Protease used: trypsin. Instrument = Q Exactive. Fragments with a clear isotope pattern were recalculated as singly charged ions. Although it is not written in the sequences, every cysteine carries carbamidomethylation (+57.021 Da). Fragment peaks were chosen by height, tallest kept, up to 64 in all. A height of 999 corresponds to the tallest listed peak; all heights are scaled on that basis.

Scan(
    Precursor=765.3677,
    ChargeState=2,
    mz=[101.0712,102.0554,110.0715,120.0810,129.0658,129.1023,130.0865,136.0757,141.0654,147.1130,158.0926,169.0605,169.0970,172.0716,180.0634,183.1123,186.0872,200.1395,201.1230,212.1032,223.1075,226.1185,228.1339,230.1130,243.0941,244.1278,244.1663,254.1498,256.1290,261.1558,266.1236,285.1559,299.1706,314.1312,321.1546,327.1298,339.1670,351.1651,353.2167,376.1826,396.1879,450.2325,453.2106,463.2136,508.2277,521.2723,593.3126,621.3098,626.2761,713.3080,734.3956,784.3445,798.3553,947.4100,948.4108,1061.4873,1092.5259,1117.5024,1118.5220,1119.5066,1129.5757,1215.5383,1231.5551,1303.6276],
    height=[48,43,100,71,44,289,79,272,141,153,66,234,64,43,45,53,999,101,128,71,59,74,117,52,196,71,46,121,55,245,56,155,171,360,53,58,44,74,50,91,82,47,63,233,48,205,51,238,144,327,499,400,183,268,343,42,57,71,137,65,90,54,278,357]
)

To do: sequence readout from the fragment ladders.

Since the precursor at m/z 765.3677 has charge 2+, its neutral mass is 1528.721 Da.

y series, C-terminal residue first, counted from water plus a proton (19.018):
y1 147.1130: +128.0952 = K
y2 261.1558: +114.0428 = N
y3 376.1826: +115.0268 = D
y4 463.2136: +87.0310 = S
y5 626.2761: +163.0625 = Y
y6 713.3080: +87.0319 = S
y7 784.3445: +71.0365 = A
y8 947.4100: +163.0655 = Y
y(n) 1231.5551: +284.1451 = a gap that may be F + H, or Q + R (this step gives no order)
Taking the last y ion from MH+ leaves 298.17 = residues not identified by this step

Here is the b series, read from the N-terminus and starting from a proton (1.007):
b2 186.0872: +185.0799 = a gap that may be A + N, or G + Q (this step gives no order)
b3 299.1706: +113.0834 = L/I

Reading, N- to C-terminus: <185.0799>L<284.1451>YASYSDNK (unresolved stretches are given as masses). I and L are not distinguished.

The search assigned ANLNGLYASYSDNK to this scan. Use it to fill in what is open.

185.0799 = AN (calculated 185.080)
284.1451 = NGL (calculated 284.148)
Its calculated mass is 1528.716 Da, and the precursor gives 1528.721.

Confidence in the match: high
Assignments:
129.1023 y1-H2O+
130.0865 y1-NH3+
136.0757 Imm-Y
147.1130 y1+
158.0926 a2+
169.0605 b2-NH3+
172.0716 internal-NG
186.0872 b2+
200.1395 internal-NL-CO
228.1339 internal-NL
244.1278 y2-NH3+
261.1558 y2+
285.1559 internal-LNG
299.1706 b3+
376.1826 y3+
396.1879 b4-NH3+
453.2106 b5-NH3+
463.2136 y4+
626.2761 y5+
713.3080 y6+
784.3445 y7+
947.4100 y8+
1231.5551 y11+